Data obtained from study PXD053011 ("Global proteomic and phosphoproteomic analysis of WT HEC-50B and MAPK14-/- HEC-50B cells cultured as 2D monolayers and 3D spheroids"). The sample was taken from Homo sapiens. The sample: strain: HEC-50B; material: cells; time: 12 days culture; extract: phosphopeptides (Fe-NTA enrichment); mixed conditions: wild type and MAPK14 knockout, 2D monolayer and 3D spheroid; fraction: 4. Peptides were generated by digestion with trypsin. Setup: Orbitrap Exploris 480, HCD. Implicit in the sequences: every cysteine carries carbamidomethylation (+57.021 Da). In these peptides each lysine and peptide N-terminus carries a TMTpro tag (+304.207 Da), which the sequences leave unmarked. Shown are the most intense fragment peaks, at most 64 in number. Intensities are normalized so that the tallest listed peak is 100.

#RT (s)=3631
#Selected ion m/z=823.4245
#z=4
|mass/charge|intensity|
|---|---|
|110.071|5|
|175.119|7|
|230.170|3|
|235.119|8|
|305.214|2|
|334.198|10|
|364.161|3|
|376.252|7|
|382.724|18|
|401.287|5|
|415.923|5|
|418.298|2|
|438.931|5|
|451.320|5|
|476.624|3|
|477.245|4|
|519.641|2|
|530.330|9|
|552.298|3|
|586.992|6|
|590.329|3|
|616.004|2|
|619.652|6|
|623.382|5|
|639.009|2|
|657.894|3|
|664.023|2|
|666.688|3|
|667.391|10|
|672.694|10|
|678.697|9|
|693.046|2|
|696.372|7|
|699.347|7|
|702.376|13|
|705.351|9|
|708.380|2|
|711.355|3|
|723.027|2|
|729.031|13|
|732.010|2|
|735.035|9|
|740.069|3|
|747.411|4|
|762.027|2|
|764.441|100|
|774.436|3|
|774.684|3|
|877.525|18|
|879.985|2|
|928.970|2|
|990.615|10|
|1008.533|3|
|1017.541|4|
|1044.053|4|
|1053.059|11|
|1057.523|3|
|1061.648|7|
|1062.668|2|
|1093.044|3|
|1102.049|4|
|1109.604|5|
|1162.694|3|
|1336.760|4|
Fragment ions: {"110.07": "Imm-H", "175.12": "y1", "235.12": "PH internal", "305.21": "whole tag", "334.20": "y5(2+)", "364.16": "PHE internal", "376.25": "b1", "382.72": "y6(2+)", "401.29": "y3", "477.25": "IPHE internal", "530.33": "y4", "590.33": "PHELI internal", "623.38": "b6-H3PO4(2+)", "667.39": "y5", "705.35": "y21(4+)", "747.41": "y6-NH3", "764.44": "y6", "877.53": "y7", "928.97": "b11-H3PO4(2+)", "990.62": "y8", "1061.65": "y9", "1102.05": "b15-H3PO4(2+)", "1162.69": "y10", "1336.76": "y12"}
Best candidate: APS[Phospho]RKDS[Phospho]LESDSSTAIIPHELIR
Conf.: 55%
Other candidates: APS[Phospho]RKDSLES[Phospho]DSSTAIIPHELIR (40%)
Protein match: Suppressor of fused homolog (SUFU, Q9UMX1) | Observed mass: 3289.669 Da